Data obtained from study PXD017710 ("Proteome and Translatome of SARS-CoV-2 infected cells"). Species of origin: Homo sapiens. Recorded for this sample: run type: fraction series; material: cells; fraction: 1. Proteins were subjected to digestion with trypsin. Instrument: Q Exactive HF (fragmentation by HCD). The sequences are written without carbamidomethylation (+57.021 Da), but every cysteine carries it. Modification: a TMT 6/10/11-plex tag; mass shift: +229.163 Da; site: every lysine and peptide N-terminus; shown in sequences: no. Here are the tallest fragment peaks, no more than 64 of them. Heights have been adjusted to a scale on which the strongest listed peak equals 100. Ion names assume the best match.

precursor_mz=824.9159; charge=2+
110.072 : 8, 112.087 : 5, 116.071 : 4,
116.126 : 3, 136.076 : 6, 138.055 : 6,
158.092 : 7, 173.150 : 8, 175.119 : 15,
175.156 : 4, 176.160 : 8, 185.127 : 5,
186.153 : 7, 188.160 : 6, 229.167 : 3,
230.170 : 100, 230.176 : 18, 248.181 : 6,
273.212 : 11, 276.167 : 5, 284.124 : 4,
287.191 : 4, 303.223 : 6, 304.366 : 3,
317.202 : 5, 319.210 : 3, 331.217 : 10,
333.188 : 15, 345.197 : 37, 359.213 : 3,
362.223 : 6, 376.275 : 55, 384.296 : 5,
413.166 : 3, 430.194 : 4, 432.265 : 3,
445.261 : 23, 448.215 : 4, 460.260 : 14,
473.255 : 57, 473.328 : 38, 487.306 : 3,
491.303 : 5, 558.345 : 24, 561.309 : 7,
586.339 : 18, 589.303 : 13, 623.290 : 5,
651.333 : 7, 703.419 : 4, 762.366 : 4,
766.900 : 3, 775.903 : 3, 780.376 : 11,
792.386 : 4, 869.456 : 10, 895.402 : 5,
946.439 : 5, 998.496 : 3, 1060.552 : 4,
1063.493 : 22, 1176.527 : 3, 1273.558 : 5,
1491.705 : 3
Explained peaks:
230.170	intact tag
284.124	int PAD
317.202	a1
345.197	b1
376.275	y1
413.166	int PADE
445.261	a2
473.255	b2
491.303	y2
558.345	a3
586.339	b3
651.333	y3
762.366	y4-H2O
780.376	y4
869.456	b6
895.402	y5
998.496	b7
1063.493	y7
1273.558	b9
Peptide candidates: {"DQLPADECN(deam)K": 0.99}
Modified residues: deamidation on N9; Molecular formula: C63[13C]8H115N15[15N]2O25S; Intensity explained: 56%; Bond coverage: 8 of 9; Taxon: Homo sapiens; Order not shown by the fragments: P4-A5